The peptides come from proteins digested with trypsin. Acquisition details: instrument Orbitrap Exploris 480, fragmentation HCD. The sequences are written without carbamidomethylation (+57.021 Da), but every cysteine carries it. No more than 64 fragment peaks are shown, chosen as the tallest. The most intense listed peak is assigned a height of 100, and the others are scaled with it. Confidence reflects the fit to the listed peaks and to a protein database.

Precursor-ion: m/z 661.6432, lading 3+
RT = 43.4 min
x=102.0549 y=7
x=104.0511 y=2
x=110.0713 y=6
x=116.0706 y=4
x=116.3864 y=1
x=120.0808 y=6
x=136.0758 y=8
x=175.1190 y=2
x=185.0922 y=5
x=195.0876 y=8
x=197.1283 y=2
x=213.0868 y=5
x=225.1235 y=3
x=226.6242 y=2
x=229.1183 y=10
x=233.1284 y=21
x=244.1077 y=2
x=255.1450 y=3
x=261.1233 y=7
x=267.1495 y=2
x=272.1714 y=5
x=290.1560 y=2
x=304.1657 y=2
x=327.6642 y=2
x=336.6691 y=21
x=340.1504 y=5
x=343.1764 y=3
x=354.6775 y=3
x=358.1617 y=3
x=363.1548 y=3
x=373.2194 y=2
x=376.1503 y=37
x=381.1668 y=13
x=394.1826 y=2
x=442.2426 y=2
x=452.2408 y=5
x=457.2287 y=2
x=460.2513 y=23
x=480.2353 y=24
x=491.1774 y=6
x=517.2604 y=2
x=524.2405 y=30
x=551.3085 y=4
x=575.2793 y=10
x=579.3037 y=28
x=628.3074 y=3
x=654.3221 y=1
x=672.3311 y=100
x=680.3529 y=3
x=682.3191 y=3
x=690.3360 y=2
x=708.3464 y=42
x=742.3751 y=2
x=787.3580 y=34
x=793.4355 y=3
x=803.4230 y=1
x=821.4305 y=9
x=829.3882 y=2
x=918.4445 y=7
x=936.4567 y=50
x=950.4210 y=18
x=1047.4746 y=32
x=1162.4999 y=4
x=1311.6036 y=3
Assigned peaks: 175.1190 y_1; 272.1714 y_2; 373.2194 y_3; 460.2513 y_4; 575.2793 y_5; 672.3311 y_6; 336.6691 y_6^2; 787.3580 y_7; 394.1826 y_7^2; 950.4210 y_8; 1047.4746 y_9; 524.2405 y_9^2; 1162.4999 y_10; 195.0876 b_2; 381.1668 b_3; 480.2353 b_4; 579.3037 b_5; 290.1560 b_5^2; 708.3464 b_6; 354.6775 b_6^2; 821.4305 b_7; 936.4567 b_8; 517.2604 b_9^2; 1311.6036 b_11; 255.1450 y_2-NH3; 442.2426 y_4-H2O; 654.3221 y_6-H2O; 327.6642 y_6-H2O^2; 363.1548 b_3-H2O; 690.3360 b_6-H2O; 803.4230 b_7-H2O; 918.4445 b_8-H2O; 452.2408 a_4; 551.3085 a_5; 680.3529 a_6; 793.4355 a_7; 185.0922 internal DP-CO; 213.0868 internal DP; 229.1183 internal VE; 233.1284 internal PY-CO; 244.1077 internal GW; 261.1233 internal PY; 340.1504 internal ELD-H2O; 343.1764 internal GWV; 358.1617 internal ELD; 376.1503 internal DPY; 457.2287 internal VELD; 491.1774 internal DPYD; 102.0549 imm. E; 110.0713 imm. H; 136.0758 imm. Y
Putative peptide: HGWVVELDPYDPDSTPR
Probability: 99%
Elemental formula: C89H127N23O29; Explained intensity: 95%; Cleavages seen: 15 of 16; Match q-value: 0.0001